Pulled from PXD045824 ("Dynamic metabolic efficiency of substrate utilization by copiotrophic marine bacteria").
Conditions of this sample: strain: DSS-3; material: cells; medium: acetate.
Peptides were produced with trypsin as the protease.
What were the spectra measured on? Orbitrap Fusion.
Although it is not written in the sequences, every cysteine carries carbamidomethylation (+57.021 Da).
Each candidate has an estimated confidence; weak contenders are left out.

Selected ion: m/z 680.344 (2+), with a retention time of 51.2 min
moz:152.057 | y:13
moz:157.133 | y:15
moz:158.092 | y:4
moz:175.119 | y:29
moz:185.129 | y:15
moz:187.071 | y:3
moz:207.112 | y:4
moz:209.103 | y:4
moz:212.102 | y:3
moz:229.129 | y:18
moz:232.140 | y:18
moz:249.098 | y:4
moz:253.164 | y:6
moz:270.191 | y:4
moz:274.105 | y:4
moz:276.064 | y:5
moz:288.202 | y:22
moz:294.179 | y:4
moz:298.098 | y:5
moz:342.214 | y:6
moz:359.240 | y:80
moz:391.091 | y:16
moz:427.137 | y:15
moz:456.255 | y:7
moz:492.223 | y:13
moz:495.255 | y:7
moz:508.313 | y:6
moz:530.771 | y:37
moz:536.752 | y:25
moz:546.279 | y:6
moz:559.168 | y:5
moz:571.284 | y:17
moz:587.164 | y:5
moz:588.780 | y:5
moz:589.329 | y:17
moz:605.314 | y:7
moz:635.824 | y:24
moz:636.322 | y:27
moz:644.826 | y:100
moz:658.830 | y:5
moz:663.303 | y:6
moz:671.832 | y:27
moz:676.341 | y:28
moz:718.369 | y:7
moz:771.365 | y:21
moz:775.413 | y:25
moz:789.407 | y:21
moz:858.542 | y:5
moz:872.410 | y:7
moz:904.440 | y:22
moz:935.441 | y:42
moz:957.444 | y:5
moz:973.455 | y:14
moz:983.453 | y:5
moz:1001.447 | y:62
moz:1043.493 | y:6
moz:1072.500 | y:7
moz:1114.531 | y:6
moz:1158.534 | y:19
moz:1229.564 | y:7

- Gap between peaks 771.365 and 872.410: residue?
  That is a gap of 101.045, so it matches threonine (T) (residue mass 101.048).

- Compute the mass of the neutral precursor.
  The m/z less the proton mass (1.00728), all multiplied by 2, is 1358.673 Da.

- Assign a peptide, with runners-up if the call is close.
  LADRDAETEIRA 99%

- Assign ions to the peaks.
  - 157.13: a_2
- 185.13: b_2
- 187.07: int AD
- 229.13: y_2-NH3
- 270.19: int IR
- 342.21: y_3-NH3
- 359.24: y_3
- 456.26: b_4
- 492.22: b_9-H2O^2
- 530.77: y_9^2
- 571.28: b_5
- 589.33: y_5
- 635.82: b_11^2
- 636.32: b_11^2 iso1
- 671.83: precursor-NH3^2
- 718.37: y_6
- 771.37: b_7
- 789.41: y_7
- 872.41: b_8
- 904.44: y_8
- 973.46: a_9
- 983.45: b_9-H2O
- 1001.45: b_9
- 1043.49: y_9-NH3
- 1114.53: b_10
- 1158.53: y_10-NH3
- 1229.56: y_11-NH3
Probably mixed in: CEHCVAIMEGR, 2+, precursor 681.29. Ions: y_1 175.12, y_2 232.14, b_3 427.14, y_6 676.34, y_7 775.41, y_8 935.44, y_9 1072.50